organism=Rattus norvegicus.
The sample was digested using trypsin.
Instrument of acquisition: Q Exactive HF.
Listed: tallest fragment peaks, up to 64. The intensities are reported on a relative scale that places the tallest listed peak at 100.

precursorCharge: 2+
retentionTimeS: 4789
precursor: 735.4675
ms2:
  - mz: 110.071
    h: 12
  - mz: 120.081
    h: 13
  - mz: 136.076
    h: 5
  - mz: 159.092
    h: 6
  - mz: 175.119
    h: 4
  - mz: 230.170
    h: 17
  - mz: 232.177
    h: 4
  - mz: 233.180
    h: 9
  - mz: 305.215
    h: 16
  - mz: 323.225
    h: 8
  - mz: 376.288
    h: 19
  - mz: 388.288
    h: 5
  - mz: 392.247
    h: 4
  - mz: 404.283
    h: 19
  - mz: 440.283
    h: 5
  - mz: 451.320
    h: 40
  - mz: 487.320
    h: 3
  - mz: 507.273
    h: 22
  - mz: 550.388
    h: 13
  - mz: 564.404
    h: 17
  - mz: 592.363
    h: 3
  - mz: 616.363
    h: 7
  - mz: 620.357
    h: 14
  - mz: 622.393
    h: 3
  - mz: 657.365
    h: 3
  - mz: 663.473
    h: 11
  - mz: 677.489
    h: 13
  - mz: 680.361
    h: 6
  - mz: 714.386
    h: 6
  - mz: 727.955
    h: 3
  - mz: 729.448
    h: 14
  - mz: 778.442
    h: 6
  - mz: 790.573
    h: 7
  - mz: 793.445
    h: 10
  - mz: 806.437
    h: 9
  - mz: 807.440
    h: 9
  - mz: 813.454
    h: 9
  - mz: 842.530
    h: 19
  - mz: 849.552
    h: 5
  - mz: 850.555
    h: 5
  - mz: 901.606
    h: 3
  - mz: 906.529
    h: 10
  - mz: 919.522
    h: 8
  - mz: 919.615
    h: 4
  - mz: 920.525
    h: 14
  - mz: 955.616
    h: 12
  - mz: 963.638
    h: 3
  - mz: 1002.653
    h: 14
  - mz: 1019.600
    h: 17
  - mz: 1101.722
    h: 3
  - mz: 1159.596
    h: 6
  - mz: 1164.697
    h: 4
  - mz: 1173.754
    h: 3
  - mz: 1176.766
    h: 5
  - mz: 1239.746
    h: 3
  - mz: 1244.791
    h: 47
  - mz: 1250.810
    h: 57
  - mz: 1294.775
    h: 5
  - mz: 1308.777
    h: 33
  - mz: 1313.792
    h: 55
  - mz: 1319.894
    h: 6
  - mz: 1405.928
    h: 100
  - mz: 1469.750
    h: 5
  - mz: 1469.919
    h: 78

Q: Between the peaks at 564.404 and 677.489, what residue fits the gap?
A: The gap equals 113.085 and corresponds to leucine or isoleucine (L/I), which has a residue mass of 113.084.

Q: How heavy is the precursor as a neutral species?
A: A neutral mass of 1468.920 Da follows from (m/z − 1.00728) × 2.

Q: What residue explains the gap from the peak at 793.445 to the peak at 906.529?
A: Gap of 113.084 observed, consistent with residue mass 113.084 for leucine or isoleucine (L/I).

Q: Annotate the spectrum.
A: 305.22: tag ion, 376.29: a1, 404.28: b1, 451.32: y1, 487.32: b2-CH4SO, 564.40: y2, 616.36: b3-CH4SO, 677.49: y3, 680.36: b3, 729.45: b4-CH4SO, 790.57: y4, 793.45: b4, 842.53: b5-CH4SO, 901.61: y5-H2O, 906.53: b5, 919.62: y5, 955.62: b6-CH4SO, 1002.65: y6-CH4SO, 1469.92: prec

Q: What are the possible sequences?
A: (+304.21)-VM(+15.99)ELLLK(+304.21)
Reliability: high
Close rivals: (+304.21)-VM(+15.99)EIILK(+304.21), very low